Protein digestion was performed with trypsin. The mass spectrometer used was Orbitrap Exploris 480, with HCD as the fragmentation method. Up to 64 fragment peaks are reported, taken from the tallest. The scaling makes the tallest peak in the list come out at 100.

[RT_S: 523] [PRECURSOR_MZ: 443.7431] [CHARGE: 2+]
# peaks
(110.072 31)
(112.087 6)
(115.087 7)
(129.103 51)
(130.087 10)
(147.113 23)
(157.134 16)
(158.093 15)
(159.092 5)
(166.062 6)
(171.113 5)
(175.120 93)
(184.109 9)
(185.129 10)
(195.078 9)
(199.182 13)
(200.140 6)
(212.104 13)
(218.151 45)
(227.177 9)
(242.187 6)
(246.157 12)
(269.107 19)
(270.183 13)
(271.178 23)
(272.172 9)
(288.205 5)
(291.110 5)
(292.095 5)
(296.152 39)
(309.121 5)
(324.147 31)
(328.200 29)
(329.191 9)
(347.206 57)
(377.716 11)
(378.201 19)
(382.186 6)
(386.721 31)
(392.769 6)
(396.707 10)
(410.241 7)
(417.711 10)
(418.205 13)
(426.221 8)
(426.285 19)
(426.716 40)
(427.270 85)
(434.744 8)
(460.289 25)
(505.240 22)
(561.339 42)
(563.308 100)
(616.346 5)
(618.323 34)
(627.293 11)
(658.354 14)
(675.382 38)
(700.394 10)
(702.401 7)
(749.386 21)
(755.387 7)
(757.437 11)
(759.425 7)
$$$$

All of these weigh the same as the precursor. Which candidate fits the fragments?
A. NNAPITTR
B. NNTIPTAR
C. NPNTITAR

C, NPNTITAR. How many b and y ions match? 2 for A, 4 for B and 8 for C.

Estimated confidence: secure
Peak assignments: 175.120 [y1], 246.157 [y2], 347.206 [y3], 460.289 [y4], 561.339 [y5], 675.382 [y6], 386.721 [y7(2+)], 212.104 [b2], 158.093 [y1-17], 329.191 [y3-18], 658.354 [y6-17], 377.716 [y7-18(2+)], 195.078 [b2-17], 309.121 [b3-17], 184.109 [a2], 112.087 [immonium R-17]